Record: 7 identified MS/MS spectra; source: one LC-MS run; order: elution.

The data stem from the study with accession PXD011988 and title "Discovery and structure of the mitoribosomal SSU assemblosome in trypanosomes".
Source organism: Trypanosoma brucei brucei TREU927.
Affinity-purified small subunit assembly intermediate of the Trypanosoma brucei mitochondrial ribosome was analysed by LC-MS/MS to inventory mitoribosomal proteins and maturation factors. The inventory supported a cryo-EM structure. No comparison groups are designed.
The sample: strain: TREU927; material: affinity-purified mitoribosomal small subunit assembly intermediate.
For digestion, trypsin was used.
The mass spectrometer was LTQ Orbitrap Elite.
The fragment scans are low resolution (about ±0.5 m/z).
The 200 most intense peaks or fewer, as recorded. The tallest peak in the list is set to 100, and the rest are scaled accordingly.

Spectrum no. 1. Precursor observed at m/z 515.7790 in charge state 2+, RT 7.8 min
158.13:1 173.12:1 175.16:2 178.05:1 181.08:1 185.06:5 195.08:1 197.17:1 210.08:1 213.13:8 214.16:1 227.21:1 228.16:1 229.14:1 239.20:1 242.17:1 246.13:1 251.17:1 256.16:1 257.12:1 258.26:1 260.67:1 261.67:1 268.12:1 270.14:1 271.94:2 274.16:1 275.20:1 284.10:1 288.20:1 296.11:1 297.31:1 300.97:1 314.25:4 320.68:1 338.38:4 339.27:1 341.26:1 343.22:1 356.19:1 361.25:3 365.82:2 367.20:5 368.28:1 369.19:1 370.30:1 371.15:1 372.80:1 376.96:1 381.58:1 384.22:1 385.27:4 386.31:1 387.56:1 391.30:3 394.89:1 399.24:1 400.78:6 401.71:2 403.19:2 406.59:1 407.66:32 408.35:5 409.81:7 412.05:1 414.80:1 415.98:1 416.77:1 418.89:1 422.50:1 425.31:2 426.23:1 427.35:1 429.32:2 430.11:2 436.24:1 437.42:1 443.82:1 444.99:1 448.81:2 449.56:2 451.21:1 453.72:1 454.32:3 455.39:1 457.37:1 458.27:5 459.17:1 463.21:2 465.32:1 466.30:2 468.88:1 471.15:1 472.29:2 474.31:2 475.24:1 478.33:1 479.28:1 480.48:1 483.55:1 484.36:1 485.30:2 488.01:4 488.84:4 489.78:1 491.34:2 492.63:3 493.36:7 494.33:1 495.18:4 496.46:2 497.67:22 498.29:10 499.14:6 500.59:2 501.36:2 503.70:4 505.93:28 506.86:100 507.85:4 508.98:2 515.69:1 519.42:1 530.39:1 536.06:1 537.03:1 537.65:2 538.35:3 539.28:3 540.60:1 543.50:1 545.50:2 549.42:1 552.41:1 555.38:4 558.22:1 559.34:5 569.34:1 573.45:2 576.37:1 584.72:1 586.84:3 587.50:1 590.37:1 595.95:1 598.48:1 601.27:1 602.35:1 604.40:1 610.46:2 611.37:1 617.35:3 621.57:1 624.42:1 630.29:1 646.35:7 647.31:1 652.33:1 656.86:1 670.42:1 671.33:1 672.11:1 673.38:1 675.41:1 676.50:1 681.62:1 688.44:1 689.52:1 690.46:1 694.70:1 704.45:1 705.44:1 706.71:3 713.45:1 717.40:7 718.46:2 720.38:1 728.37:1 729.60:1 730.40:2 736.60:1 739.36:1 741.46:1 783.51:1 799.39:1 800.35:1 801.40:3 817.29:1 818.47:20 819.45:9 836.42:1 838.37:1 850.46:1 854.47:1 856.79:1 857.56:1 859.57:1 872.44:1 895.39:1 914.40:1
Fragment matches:
| m/z | ion |
|---|---|
| 175.16 | y1 +R |
| 361.25 | y3 +GE |
| 458.27 | y4 +P |
| 559.34 | y5 +T |
| 646.35 | y6 +S |
| 717.40 | y7 +A |
| 818.47 | y8 +T |
| 466.30 | y9²⁺ +L |
| 213.13 | b2 +VL |
| 314.25 | b3 +T |
| 385.27 | b4 +A |
| 472.29 | b5 +S |
| 573.45 | b6 +T |
| 801.40 | y8-NH3 |
| 367.20 | b4-H2O |
| 454.32 | b5-H2O |
| 555.38 | b6-H2O |
| 506.86 | precursor-H2O²⁺ |
| 368.28 | b4-H2O 13C |
| 386.31 | b4 13C |
| 455.39 | b5-H2O 13C |
| 459.17 | y4 13C |
| 647.31 | y6 13C |
| 718.46 | y7 13C |
| 819.45 | y8 13C |
Best candidate: VLTASTPGER
Estimated confidence: 0.99
Other possibilities: -
Chemical formula: C43H75N13O16 | Precursor error: -2.0 ppm | Bonds covered: 8 of 9 | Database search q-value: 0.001 | Neutral mass: 1029.543 Da

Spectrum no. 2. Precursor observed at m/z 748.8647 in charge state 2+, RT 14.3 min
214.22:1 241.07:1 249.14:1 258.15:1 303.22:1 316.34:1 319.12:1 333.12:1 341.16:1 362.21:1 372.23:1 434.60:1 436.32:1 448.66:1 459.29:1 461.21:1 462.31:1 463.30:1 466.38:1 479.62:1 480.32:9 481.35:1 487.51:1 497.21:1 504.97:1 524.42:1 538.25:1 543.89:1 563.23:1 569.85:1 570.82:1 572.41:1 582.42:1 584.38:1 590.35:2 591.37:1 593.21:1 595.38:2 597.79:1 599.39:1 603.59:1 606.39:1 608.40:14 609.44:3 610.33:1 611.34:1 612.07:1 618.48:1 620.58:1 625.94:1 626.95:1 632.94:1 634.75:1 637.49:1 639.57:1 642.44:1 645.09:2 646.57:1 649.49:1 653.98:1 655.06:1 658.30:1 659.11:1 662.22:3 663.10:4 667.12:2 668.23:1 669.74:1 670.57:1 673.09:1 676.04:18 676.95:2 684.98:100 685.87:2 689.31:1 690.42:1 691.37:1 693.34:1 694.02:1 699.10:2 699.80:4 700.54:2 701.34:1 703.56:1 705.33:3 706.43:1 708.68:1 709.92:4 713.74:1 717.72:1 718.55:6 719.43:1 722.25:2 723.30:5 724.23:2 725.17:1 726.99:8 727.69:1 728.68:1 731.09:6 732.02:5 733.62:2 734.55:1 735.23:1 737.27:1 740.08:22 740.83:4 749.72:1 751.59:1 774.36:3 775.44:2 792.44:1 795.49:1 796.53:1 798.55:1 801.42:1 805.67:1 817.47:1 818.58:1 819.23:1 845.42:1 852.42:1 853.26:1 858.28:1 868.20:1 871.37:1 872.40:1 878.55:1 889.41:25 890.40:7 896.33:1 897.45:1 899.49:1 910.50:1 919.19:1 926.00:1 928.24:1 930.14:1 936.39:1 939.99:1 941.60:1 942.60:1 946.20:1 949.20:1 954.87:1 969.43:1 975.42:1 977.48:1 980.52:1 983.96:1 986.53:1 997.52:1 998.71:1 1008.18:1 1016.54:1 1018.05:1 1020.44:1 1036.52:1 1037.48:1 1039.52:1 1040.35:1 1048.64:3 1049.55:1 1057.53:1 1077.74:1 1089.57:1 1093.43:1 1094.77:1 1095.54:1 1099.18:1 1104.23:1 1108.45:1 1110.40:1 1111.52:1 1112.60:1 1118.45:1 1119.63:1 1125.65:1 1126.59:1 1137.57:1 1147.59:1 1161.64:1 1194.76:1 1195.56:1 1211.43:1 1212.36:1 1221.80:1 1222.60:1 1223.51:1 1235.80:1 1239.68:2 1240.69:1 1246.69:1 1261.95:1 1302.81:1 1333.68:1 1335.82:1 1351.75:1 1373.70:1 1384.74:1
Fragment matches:
| m/z | ion |
|---|---|
| 608.40 | y5 |
| 723.30 | y6 +D |
| 774.36 | b6 |
| 889.41 | b7 +D |
| 676.04 | b11²⁺ |
| 705.33 | y6-H2O |
| 740.08 | precursor-H2O²⁺ |
| 609.44 | y5 13C |
| 706.43 | y6-H2O 13C |
| 724.23 | y6 13C |
| 775.44 | b6 13C |
| 890.40 | b7 13C |
Best candidate: TRNSWEDFTGRK
Estimated confidence: 0.90
Other possibilities: -
Chemical formula: C64H97N21O21 | Precursor error: -1.3 ppm | Bonds covered: 3 of 11 | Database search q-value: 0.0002 | Neutral mass: 1495.715 Da

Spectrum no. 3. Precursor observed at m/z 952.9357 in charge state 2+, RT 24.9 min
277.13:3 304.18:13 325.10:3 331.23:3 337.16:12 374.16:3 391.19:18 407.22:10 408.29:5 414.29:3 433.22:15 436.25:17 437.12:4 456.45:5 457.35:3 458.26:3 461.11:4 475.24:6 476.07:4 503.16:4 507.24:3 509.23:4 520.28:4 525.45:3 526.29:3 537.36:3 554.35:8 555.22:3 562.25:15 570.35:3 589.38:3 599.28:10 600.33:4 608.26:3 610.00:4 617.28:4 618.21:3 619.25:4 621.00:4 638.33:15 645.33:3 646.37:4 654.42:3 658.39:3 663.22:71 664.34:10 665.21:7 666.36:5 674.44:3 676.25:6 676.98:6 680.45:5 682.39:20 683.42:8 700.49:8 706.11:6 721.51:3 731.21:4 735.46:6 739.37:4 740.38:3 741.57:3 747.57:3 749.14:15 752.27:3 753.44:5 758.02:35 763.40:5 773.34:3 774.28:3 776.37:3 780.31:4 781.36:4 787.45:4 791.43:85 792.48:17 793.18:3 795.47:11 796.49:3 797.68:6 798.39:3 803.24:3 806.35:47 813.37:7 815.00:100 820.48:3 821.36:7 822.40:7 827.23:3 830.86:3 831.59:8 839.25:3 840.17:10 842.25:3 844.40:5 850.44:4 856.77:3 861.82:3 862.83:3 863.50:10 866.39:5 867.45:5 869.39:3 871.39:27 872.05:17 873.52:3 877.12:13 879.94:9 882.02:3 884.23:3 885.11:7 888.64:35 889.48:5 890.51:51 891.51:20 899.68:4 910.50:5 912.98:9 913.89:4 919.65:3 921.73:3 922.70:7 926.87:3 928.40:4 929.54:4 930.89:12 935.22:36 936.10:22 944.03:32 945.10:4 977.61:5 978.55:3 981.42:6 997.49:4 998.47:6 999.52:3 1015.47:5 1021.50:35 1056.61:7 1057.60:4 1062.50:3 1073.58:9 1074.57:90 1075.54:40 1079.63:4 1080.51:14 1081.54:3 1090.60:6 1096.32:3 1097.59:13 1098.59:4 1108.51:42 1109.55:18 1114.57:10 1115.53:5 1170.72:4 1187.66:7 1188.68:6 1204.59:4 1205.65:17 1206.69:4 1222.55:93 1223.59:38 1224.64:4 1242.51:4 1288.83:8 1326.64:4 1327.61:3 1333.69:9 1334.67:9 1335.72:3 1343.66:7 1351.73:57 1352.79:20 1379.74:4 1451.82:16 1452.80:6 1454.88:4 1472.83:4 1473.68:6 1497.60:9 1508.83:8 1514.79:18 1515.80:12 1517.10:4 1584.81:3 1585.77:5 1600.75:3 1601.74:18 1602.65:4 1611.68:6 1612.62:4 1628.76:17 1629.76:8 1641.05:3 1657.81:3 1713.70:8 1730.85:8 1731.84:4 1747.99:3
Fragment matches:
| m/z | ion |
|---|---|
| 304.18 | y2 +ER |
| 433.22 | y3 +E |
| 562.25 | y4 +E |
| 663.22 | y5 +T |
| 791.43 | y6 +K |
| 890.51 | y7 +V |
| 1021.50 | y8 +M |
| 1108.51 | y9 +S |
| 1222.55 | y10 +N |
| 1351.73 | y11 +E |
| 1514.79 | y12 +Y |
| 758.02 | y12²⁺ |
| 1628.76 | y13 +N |
| 815.00 | y13²⁺ |
| 871.39 | y14²⁺ +L |
| 277.13 | b2 +YL |
| 391.19 | b3 +N |
| 554.35 | b4 +Y |
| 1015.47 | b8 |
| 1114.57 | b9 +V |
| 1242.51 | b10 +K |
| 1343.66 | b11 +T |
| 1601.74 | b13 +EE |
| 1730.85 | b14 +E |
| 645.33 | y5-H2O |
| 1204.59 | y10-H2O |
| 1205.65 | y10-NH3 |
| 1333.69 | y11-H2O |
| 1334.67 | y11-NH3 |
| 1497.60 | y12-NH3 |
| 1611.68 | y13-NH3 |
| 374.16 | b3-NH3 |
| 780.31 | b6-NH3 |
| 866.39 | b7-H2O |
| 997.49 | b8-H2O |
| 998.47 | b8-NH3 |
| 1326.64 | b11-NH3 |
| 1713.70 | b14-NH3 |
| 526.29 | a4 |
| 944.03 | precursor-H2O²⁺ |
| 555.22 | b4 13C |
| 664.34 | y5 13C |
| 792.48 | y6 13C |
| 891.51 | y7 13C |
| 999.52 | b8-NH3 13C |
| 1109.55 | y9 13C |
| 1115.53 | b9 13C |
| 1206.69 | y10-NH3 13C |
| 1223.59 | y10 13C |
| 1327.61 | b11-NH3 13C |
| 1335.72 | y11-NH3 13C |
| 1352.79 | y11 13C |
| 1515.80 | y12 13C |
| 1602.65 | b13 13C |
| 1612.62 | y13-NH3 13C |
| 1629.76 | y13 13C |
| 1731.84 | b14 13C |
Best candidate: YLNYENSMVKTEEER
Estimated confidence: 0.99
Other possibilities: -
Chemical formula: C81H125N21O30S | Precursor error: -2.8 ppm | Bonds covered: 14 of 14 | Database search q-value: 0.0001 | Neutral mass: 1903.857 Da

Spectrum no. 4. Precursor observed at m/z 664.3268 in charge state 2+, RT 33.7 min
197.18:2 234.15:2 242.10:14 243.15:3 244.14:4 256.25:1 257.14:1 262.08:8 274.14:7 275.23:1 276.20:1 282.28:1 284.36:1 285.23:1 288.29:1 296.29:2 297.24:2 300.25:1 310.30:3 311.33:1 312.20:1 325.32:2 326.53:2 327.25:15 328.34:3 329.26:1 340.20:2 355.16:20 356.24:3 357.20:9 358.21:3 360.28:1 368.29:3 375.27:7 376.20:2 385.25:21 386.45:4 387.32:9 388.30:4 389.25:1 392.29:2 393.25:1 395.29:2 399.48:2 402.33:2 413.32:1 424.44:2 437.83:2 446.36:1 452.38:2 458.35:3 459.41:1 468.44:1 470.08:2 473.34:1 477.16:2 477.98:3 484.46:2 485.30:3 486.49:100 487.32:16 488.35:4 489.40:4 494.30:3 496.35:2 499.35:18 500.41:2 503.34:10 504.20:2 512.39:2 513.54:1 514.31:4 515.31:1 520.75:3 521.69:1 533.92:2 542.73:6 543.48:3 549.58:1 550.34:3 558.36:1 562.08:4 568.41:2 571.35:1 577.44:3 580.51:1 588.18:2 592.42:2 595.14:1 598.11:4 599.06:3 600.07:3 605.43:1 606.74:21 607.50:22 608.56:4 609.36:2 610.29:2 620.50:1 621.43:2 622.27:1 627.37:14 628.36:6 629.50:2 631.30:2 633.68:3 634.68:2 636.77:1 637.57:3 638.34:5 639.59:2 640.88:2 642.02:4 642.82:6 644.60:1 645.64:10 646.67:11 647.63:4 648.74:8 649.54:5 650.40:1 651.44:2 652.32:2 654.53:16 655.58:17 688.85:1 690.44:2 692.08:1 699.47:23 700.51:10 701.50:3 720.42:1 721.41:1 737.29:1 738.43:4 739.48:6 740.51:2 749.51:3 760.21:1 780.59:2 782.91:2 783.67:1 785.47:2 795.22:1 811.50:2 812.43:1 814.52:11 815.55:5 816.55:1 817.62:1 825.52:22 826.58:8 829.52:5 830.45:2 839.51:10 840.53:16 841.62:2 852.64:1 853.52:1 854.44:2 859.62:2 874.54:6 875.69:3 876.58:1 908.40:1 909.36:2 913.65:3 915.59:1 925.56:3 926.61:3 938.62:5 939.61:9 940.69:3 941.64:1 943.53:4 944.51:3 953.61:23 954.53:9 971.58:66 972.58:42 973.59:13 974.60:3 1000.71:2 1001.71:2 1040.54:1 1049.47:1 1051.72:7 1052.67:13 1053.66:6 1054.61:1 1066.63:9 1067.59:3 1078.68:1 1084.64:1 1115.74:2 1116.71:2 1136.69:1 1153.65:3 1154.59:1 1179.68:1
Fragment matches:
| m/z | ion |
|---|---|
| 385.25 | y3 +PIR |
| 499.35 | y4 +N |
| 825.52 | y6 +YY |
| 953.61 | y7 +Q |
| 1066.63 | y8 +L |
| 262.08 | b2 +C[+57.0215]T |
| 375.27 | b3 +L |
| 503.34 | b4 +Q |
| 829.52 | b6 +YY |
| 943.53 | b7 +N |
| 1153.65 | b9 +PI |
| 368.29 | y3-NH3 |
| 244.14 | b2-H2O |
| 357.20 | b3-H2O |
| 485.30 | b4-H2O |
| 486.49 | b4-NH3 |
| 234.15 | a2 |
| 655.58 | precursor-H2O²⁺ |
| 358.21 | b3-H2O 13C |
| 376.20 | b3 13C |
| 386.45 | y3 13C |
| 487.32 | b4-NH3 13C |
| 500.41 | y4 13C |
| 504.20 | b4 13C |
| 826.58 | y6 13C |
| 830.45 | b6 13C |
| 944.51 | b7 13C |
| 954.53 | y7 13C |
| 1067.59 | y8 13C |
| 1154.59 | b9 13C |
Best candidate: C[+57.0215]TLQYYNPIR
Estimated confidence: 0.99
Other possibilities: -
Chemical formula: C59H90N16O17S | Precursor error: -0.0 ppm | Bonds covered: 6 of 9 | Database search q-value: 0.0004 | Neutral mass: 1326.639 Da

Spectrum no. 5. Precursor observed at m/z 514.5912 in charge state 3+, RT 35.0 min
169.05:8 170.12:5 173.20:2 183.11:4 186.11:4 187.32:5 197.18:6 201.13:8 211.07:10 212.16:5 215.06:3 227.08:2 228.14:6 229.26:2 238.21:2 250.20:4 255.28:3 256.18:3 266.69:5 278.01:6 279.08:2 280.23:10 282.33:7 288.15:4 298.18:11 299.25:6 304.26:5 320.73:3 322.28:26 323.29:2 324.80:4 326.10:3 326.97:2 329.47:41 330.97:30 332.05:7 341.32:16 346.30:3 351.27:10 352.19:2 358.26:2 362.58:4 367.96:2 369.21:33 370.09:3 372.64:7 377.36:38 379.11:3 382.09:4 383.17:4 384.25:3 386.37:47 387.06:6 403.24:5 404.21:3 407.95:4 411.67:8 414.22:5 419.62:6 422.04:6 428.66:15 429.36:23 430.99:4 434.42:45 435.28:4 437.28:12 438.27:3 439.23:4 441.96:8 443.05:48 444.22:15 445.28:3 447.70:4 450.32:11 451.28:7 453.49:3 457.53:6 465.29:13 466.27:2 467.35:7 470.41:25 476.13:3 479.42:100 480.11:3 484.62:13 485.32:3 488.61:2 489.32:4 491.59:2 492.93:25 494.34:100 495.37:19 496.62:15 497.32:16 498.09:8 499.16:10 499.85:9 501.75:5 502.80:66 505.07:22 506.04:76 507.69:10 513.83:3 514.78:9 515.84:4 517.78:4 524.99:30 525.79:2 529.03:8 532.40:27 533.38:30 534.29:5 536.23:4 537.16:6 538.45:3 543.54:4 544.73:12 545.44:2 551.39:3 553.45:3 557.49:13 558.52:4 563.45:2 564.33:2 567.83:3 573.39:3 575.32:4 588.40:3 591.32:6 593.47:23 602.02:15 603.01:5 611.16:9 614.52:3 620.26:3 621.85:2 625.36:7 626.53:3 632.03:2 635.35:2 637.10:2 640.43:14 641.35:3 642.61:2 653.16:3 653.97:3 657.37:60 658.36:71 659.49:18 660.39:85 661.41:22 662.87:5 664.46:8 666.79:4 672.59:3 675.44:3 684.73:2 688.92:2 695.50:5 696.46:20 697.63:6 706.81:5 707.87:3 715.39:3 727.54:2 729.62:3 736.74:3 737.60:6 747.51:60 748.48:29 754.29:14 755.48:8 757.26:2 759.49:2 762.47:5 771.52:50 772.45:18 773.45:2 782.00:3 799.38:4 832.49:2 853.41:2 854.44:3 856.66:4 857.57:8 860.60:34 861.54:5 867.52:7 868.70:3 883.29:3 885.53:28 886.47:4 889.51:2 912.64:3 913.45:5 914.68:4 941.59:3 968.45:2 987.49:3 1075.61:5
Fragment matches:
| m/z | ion |
|---|---|
| 322.28 | y2 +FR |
| 437.28 | y3 +D |
| 494.34 | y4 +G |
| 657.37 | y5 +Y |
| 443.05 | y7²⁺ +LN |
| 557.49 | b5 |
| 658.36 | b6 +T |
| 885.53 | b8 +LN |
| 524.99 | b9²⁺ +Y |
| 611.16 | b11²⁺ +GD |
| 298.18 | b3-NH3 |
| 602.02 | b11-H2O²⁺ |
| 329.47 | y5²⁺ or b6²⁺ |
| 377.36 | b7-H2O²⁺ or y6-H2O²⁺ |
| 386.37 | y6²⁺ or b7²⁺ |
| 640.43 | b6-H2O or y5-NH3 |
| 771.52 | b7 or y6 |
| 438.27 | y3 13C |
| 495.37 | y4 13C |
| 558.52 | b5 13C |
| 659.49 | b6 13C |
| 886.47 | b8 13C |
Best candidate: KGEELTLNYGDFR
Estimated confidence: 0.99
Other possibilities: -
Chemical formula: C68H104N18O23 | Precursor error: -0.3 ppm | Bonds covered: 6 of 12 | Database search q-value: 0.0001 | Neutral mass: 1540.752 Da

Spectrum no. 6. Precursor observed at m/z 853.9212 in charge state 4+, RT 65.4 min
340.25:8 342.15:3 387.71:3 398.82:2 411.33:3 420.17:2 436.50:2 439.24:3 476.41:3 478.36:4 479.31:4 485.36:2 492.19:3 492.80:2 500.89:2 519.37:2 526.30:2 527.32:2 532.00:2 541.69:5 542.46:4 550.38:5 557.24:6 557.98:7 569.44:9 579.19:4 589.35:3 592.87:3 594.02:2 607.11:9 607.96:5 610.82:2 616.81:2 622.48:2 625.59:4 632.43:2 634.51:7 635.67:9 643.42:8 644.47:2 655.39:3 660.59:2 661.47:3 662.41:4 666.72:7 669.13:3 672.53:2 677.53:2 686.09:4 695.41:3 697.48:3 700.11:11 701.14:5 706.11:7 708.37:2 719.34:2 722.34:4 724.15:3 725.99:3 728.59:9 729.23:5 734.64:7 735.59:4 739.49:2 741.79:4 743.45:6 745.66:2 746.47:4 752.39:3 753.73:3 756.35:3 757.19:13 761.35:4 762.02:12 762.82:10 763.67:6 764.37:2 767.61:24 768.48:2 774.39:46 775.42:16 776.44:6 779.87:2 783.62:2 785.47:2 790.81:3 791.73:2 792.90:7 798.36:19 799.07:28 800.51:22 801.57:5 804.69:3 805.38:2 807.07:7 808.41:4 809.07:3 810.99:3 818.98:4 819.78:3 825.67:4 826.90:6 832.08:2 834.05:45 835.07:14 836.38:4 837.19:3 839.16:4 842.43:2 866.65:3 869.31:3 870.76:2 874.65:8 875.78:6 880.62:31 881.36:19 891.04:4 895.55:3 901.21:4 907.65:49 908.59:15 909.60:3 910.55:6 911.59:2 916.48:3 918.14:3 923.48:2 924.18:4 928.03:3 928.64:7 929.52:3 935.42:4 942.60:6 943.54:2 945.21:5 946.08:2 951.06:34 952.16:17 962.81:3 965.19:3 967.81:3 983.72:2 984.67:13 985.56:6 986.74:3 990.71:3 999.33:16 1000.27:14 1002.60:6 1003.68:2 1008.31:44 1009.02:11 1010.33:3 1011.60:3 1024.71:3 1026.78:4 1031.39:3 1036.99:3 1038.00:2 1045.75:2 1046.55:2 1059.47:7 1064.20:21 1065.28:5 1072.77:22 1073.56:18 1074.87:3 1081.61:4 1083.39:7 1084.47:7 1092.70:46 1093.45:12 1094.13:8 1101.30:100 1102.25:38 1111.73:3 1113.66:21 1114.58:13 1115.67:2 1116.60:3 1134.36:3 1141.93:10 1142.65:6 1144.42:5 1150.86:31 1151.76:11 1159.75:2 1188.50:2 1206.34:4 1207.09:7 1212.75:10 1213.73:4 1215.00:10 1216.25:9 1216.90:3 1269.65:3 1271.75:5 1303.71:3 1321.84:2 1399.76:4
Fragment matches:
| m/z | ion |
|---|---|
| 916.48 | y7 |
| 798.36 | y14²⁺ |
| 834.05 | y15²⁺ +A |
| 907.65 | y16²⁺ +F |
| 951.06 | y17²⁺ +S |
| 1008.31 | y18²⁺ +N |
| 1072.77 | y19²⁺ +E |
| 1101.30 | y20²⁺ +G |
| 1150.86 | y21²⁺ +V |
| 767.61 | y21³⁺ |
| 1215.00 | y22²⁺ +E |
| 880.62 | y24³⁺ +PL |
| 643.42 | b5 |
| 774.39 | b6 +M |
| 984.67 | b8 +PL |
| 1113.66 | b9 +E |
| 1212.75 | b10 +V |
| 607.11 | b10²⁺ |
| 1269.65 | b11 +G |
| 635.67 | b11²⁺ |
| 700.11 | b12²⁺ +E |
| 800.51 | b14²⁺ +NS |
| 757.19 | b13²⁺ or b6-NH3 |
| 644.47 | b5 13C |
| 775.42 | b6 13C |
| 985.56 | b8 13C |
| 1114.58 | b9 13C |
| 1213.73 | b10 13C |
Best candidate: IRELMMPLEVGENSFAANGQATHGNLFYFR
Estimated confidence: 0.99
Other possibilities: -
Chemical formula: C152H230N42O44S2 | Precursor error: +1.9 ppm | Bonds covered: 12 of 29 | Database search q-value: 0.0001 | Neutral mass: 3411.656 Da

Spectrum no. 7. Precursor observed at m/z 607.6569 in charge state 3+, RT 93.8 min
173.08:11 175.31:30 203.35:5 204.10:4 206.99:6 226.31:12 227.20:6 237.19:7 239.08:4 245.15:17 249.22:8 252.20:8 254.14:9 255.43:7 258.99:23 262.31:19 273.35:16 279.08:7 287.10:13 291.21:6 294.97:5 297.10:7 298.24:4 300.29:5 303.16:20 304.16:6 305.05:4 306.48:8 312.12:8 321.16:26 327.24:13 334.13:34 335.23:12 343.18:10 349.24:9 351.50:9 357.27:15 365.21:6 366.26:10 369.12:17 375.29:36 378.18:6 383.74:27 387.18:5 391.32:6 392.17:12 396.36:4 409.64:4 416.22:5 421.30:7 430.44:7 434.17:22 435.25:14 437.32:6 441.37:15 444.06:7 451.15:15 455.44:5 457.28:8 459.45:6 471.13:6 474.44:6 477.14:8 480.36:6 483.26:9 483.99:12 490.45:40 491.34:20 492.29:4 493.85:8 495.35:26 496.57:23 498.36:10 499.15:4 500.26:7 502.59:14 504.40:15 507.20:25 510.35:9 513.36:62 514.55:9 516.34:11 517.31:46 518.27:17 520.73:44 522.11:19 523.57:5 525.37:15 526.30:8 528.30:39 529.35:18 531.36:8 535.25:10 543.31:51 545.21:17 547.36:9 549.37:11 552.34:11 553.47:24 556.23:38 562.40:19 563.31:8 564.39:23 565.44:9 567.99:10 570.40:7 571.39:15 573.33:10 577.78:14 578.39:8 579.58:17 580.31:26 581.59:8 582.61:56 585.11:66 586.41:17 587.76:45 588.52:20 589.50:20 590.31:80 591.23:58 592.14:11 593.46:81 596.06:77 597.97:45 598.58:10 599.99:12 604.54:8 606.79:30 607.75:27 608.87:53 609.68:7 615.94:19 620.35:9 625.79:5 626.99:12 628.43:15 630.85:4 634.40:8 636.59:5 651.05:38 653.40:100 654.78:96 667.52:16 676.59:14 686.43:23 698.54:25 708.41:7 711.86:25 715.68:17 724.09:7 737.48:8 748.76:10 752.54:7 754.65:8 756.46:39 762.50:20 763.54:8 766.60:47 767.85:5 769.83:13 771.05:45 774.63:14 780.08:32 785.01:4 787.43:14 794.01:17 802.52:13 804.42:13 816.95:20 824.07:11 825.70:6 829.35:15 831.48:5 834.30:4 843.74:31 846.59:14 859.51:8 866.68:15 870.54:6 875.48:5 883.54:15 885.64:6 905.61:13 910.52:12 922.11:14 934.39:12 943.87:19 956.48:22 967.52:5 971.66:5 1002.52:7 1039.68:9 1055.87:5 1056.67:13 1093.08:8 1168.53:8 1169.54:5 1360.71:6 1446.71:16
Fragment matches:
| m/z | ion |
|---|---|
| 175.31 | y1 +R |
| 262.31 | y2 +S |
| 375.29 | y3 +L |
| 490.45 | y4 +D |
| 653.40 | y5 +Y |
| 766.60 | y6 +L |
| 654.78 | y11²⁺ |
| 875.48 | y15²⁺ |
| 287.10 | b3 +ASQ |
| 513.36 | b5 +LL |
| 570.40 | b6 +G |
| 756.46 | b7 +W |
| 956.48 | b9 +AE |
| 528.30 | b10²⁺ +V |
| 585.11 | b11²⁺ +L |
| 1446.71 | b13 +YD |
| 824.07 | b15²⁺ +LS |
| 245.15 | y2-NH3 |
| 357.27 | y3-H2O |
| 495.35 | b5-H2O |
| 552.34 | b6-H2O |
| 514.55 | b5 13C |
Best candidate: ASQLLGWAEVLYDLSR
Estimated confidence: 0.99
Other possibilities: -
Chemical formula: C83H129N21O25 | Precursor error: +1.1 ppm | Bonds covered: 12 of 15 | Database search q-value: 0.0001 | Neutral mass: 1819.949 Da